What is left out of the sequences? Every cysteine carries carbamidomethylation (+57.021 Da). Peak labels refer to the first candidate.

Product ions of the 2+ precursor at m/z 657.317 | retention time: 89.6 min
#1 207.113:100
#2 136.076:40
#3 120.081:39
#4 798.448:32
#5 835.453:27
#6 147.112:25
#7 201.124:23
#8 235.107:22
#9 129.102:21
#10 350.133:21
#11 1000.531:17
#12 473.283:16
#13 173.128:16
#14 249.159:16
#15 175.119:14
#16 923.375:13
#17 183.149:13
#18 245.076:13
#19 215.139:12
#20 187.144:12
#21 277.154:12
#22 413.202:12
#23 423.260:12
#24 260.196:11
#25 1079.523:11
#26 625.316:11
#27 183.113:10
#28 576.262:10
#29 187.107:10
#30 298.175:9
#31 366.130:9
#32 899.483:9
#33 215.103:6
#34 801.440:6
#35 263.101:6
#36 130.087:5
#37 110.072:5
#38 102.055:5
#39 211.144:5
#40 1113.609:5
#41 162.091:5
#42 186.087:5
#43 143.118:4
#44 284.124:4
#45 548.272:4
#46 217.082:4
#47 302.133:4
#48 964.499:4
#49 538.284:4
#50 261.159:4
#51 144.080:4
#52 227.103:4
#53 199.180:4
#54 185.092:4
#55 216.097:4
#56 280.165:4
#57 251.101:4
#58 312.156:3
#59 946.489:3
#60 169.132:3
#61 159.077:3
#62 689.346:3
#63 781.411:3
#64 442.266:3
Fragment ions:
147.112 y1+
260.196 y2+
423.260 y3+
538.284 y4+
625.316 y5+
835.453 y7+
964.499 y8+
1079.523 y9+
235.107 b2+
350.133 b3+
129.102 y1-H2O+
130.087 y1-NH3+
946.489 y8-H2O+
207.113 a2+
173.128 int IS-CO
183.113 int IS-H2O
183.149 int PI-CO
201.124 int IS
211.144 int PI
217.082 int DE-CO
227.103 int EP
245.076 int DE
249.159 int YL-CO
263.101 int FD
277.154 int YL
280.165 int PIS-H2O
298.175 int PIS
366.130 int SDY
413.202 int PISD
576.262 int PISDY
689.346 int PISDYL
102.055 E immonium
120.081 F immonium
136.076 Y immonium
Peptide candidates:
  SFDEPISDYLK (confidence 0.99)
Mods: none
Molecular formula: C60H88N12O21
Monoisotopic mass: 1312.6187 Da
Bond coverage: 8 of 10
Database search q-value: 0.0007
Order not shown by the fragments: S1-F2, P5-I6

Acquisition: Proteins were digested with trypsin. Spectra from Q Exactive HF.